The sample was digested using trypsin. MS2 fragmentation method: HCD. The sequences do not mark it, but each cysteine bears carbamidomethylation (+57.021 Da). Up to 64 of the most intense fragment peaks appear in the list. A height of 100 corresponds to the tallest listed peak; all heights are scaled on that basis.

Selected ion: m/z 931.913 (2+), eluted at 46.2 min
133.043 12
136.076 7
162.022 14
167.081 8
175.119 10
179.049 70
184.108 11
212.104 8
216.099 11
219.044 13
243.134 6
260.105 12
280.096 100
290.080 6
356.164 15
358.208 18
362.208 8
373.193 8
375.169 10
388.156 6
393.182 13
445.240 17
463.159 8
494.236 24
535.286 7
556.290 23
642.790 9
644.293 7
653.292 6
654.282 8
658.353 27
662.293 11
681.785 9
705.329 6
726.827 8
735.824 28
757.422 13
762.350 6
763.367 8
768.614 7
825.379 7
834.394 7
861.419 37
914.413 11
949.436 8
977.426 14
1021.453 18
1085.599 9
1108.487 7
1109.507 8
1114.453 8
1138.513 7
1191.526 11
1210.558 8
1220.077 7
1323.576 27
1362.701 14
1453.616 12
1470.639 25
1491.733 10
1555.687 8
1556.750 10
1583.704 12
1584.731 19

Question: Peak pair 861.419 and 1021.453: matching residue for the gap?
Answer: Spacing 160.034 -> cysteine (C) with carbamidomethylation, residue mass 160.031.

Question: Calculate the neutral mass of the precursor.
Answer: From (m/z − 1.00728) × 2 we get 1861.811 Da.

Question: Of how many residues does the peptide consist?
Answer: Length: 17 residues.

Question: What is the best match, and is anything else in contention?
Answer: ADGIHPNGVCSTNFLTC (prob. 99%)

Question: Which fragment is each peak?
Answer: {"179.049": "y1", "280.096": "y2", "393.182": "y3", "654.282": "y5", "494.236": "b5", "705.329": "b7", "762.350": "b8", "861.419": "b9", "1021.453": "b10", "1108.487": "b11", "1323.576": "b13", "662.293": "b13 2+", "1470.639": "b14", "735.824": "b14 2+", "1583.704": "b15", "375.169": "y3-H2O", "1191.526": "b12-H2O", "653.292": "b13-H2O 2+", "1453.616": "b14-NH3", "726.827": "b14-H2O 2+", "216.099": "a3", "184.108": "internal-PN-CO", "212.104": "internal-PN", "260.105": "internal-VC", "362.208": "internal-FLT", "463.159": "internal-CSTN", "133.043": "imm C(cam)"}